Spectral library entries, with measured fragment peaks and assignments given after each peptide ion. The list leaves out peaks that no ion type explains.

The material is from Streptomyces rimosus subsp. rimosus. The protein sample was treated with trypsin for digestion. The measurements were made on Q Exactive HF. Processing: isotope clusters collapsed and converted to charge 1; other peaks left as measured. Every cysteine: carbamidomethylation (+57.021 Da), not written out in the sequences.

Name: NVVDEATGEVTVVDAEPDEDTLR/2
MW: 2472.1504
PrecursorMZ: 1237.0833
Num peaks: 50
175.1196 11 y1
186.1244 22 a2
214.1193 30 b2
313.1879 15 b3
316.1157 5 internal DEA
344.1458 5 internal VDE
389.2521 19 y3
415.1819 4 internal VDEA
417.1641 3 internal DEAT
428.2148 8 b4
504.2805 7 y4
557.2588 7 b5
600.3024 3 a6
611.2701 7 b6-NH3
628.2952 13 b6
633.3229 25 y5
711.3304 3 b7-H2O
712.3207 6 b7-NH3
729.3444 11 b7
768.3560 4 b8-H2O
769.3452 6 b8-NH3
786.3602 4 b8
828.3751 4 y7-NH3
845.4023 91 y7
897.3972 5 b9-H2O
898.3878 5 b9-NH3
915.4049 19 b9
956.4375 5 y8-H2O
974.4454 22 y8
996.4617 8 b10-H2O
1014.4830 9 b10
1045.4824 60 y9
1097.5159 10 b11-H2O
1115.5312 3 b11
1142.4974 3 y10-H2O
1160.5098 66 y10
1196.5870 5 b12-H2O
1259.5793 83 y11
1358.6467 40 y12
1459.6935 100 y13
1558.7609 48 y14
1669.7900 4 y15-H2O
1687.8093 11 y15
1726.8202 3 y16-H2O
1744.8281 58 y16
1827.8639 4 y17-H2O
1845.8762 47 y17
1916.9156 25 y18
2045.9607 8 y19
2160.9866 17 y20
Probability: 99%